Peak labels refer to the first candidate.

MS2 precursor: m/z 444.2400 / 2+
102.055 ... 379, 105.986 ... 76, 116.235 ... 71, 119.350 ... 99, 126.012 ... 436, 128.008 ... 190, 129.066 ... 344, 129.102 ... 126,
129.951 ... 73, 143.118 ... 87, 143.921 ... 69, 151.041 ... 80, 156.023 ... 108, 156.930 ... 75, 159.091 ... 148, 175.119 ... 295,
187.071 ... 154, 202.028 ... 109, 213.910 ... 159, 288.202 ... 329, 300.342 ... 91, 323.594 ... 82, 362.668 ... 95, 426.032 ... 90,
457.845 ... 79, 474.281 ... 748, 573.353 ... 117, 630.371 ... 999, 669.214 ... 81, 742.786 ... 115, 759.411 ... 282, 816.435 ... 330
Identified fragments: 175.12 (y1 +R) | 288.20 (y2 +L) | 630.37 (y5 +REG) | 759.41 (y6 +E) | 102.06 (imm(E))
First choice: QEREGLR, probability 0.25; AGEARN(deam)LR, probability 0.15; AGEAR(cit)NLR, probability 0.15; AGELDRAR, probability 0.05
Precursor neutral mass: 886.465 Da

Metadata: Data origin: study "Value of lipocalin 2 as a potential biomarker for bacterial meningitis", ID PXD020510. The sample comes from Homo sapiens. Sample details: material: cerebrospinal fluid. The peptides result from digestion with trypsin. Mass spectrometer used: Q Exactive HF.